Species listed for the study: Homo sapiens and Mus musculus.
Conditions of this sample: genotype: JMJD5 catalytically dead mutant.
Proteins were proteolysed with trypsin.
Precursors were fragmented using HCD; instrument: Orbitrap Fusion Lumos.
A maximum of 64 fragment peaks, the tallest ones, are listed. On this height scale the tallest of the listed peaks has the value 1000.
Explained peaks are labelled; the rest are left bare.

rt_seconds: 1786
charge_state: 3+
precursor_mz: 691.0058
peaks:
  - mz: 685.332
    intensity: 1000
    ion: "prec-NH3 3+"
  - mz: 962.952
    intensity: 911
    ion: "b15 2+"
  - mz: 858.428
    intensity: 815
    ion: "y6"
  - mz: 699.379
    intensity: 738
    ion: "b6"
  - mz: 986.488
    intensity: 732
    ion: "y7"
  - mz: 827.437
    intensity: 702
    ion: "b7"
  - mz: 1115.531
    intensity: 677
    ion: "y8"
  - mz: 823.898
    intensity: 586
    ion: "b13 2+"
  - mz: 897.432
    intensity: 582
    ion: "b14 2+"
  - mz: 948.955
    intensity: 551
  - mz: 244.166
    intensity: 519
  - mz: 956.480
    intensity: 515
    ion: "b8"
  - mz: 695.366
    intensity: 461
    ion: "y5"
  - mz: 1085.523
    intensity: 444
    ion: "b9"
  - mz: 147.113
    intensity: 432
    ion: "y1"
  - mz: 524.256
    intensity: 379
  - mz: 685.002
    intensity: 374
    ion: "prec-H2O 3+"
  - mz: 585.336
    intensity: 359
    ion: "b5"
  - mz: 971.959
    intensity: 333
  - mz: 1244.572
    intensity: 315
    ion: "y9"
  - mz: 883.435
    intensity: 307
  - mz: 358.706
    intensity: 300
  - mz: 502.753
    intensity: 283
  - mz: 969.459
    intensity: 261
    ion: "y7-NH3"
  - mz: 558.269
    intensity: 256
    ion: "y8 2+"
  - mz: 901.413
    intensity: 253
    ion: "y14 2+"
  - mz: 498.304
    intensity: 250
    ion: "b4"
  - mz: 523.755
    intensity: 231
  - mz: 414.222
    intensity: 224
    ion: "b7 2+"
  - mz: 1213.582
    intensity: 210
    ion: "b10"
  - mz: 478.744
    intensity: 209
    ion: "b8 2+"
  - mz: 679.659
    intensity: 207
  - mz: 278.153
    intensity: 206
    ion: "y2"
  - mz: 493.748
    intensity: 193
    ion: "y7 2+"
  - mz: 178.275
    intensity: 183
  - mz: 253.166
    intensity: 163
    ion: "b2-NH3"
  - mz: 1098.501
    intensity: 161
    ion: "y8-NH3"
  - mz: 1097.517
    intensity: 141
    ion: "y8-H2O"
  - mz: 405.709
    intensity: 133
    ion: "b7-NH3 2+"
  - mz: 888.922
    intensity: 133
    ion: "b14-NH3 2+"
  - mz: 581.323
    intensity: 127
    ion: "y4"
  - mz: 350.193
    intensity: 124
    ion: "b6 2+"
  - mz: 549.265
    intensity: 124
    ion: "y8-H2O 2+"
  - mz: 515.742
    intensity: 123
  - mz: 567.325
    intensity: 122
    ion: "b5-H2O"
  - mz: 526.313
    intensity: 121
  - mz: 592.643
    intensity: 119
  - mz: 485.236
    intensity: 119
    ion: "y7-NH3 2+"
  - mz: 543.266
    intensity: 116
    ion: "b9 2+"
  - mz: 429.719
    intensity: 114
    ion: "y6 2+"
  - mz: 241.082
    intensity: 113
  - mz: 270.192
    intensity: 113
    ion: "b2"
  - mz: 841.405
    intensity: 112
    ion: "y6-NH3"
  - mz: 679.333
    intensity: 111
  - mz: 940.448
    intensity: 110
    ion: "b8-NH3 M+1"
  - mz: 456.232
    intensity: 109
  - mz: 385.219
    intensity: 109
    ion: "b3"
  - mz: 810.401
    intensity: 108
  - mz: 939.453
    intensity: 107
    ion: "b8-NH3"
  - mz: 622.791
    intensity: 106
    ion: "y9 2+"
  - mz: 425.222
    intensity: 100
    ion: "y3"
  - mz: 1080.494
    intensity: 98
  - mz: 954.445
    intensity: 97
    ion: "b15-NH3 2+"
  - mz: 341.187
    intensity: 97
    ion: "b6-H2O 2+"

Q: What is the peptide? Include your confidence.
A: IRDLSNQEEQYNRFMK, probability 0.99

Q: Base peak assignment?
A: That's prec-NH3 3+ at m/z 685.332, in other words the whole peptide after loss of ammonia.

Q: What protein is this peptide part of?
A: Zinc finger C3H1 domain-containing protein (ZFC3H1, O60293, Homo sapiens), residues 475 to 490 (shared; other genes: 1).

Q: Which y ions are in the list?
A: y1, y2, y3, y4, y5, y6, y7, y8, y9 and y14.